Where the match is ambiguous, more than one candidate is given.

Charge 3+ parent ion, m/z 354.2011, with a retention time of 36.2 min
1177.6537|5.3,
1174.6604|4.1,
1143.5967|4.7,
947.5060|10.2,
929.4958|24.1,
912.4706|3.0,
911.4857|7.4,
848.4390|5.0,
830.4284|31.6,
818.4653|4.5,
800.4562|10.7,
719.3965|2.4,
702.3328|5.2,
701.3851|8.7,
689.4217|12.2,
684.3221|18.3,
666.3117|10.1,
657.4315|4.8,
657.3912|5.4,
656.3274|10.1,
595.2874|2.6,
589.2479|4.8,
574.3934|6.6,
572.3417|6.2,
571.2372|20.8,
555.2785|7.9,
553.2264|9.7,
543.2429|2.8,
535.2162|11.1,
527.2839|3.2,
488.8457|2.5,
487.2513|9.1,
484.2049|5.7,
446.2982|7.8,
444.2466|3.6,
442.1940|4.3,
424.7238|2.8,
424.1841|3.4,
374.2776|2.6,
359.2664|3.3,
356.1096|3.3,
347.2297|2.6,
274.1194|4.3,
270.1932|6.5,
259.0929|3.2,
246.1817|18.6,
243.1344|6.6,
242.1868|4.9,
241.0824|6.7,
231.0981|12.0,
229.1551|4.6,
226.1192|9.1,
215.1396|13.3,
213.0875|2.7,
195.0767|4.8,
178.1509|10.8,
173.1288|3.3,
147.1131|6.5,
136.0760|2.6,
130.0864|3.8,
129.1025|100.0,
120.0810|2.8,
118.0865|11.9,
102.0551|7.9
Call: IEEDKSVLK
ID confidence: 75%
Alternatives: LEEDKSLKV (confidence 15%)
Measured neutral mass: 1059.581 Da
Matched peaks (best match):
1177.6537|5.3 <?>,
1174.6604|4.1 <?>,
1143.5967|4.7 <?>,
947.5060|10.2 <y8>,
929.4958|24.1 <y8-H2O>,
912.4706|3.0 <?>,
911.4857|7.4 <?>,
848.4390|5.0 <?>,
830.4284|31.6 <?>,
818.4653|4.5 <y7>,
800.4562|10.7 <y7-H2O>,
719.3965|2.4 <?>,
702.3328|5.2 <b6>,
701.3851|8.7 <?>,
689.4217|12.2 <y6>,
684.3221|18.3 <b6-H2O>,
666.3117|10.1 <?>,
657.4315|4.8 <?>,
657.3912|5.4 <?>,
656.3274|10.1 <?>,
595.2874|2.6 <?>,
589.2479|4.8 <?>,
574.3934|6.6 <y5>,
572.3417|6.2 <?>,
571.2372|20.8 <?>,
555.2785|7.9 <?>,
553.2264|9.7 <?>,
543.2429|2.8 <?>,
535.2162|11.1 <?>,
527.2839|3.2 <?>,
488.8457|2.5 <?>,
487.2513|9.1 <?>,
484.2049|5.7 <?>,
446.2982|7.8 <y4>,
444.2466|3.6 <?>,
442.1940|4.3 <?>,
424.7238|2.8 <?>,
424.1841|3.4 <?>,
374.2776|2.6 <?>,
359.2664|3.3 <y3>,
356.1096|3.3 <?>,
347.2297|2.6 <?>,
274.1194|4.3 <?>,
270.1932|6.5 <?>,
259.0929|3.2 <?>,
246.1817|18.6 <?>,
243.1344|6.6 <b2>,
242.1868|4.9 <y2-H2O>,
241.0824|6.7 <?>,
231.0981|12.0 <?>,
229.1551|4.6 <?>,
226.1192|9.1 <?>,
215.1396|13.3 <a2>,
213.0875|2.7 <?>,
195.0767|4.8 <?>,
178.1509|10.8 <?>,
173.1288|3.3 <?>,
147.1131|6.5 <y1>,
136.0760|2.6 <?>,
130.0864|3.8 <y1-NH3>,
129.1025|100.0 <y1-H2O>,
120.0810|2.8 <?>,
118.0865|11.9 <?>,
102.0551|7.9 <imm. E>

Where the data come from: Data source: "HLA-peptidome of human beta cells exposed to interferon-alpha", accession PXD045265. Species of origin: Homo sapiens. Recorded for this sample: strain: ECN90 beta-cell line; material: pancreatic beta cells; treatment: interferon-alpha; fraction: even HPLC fractions pool. No digest: the peptides were measured without adding a protease. Acquisition instrument: Q Exactive HF.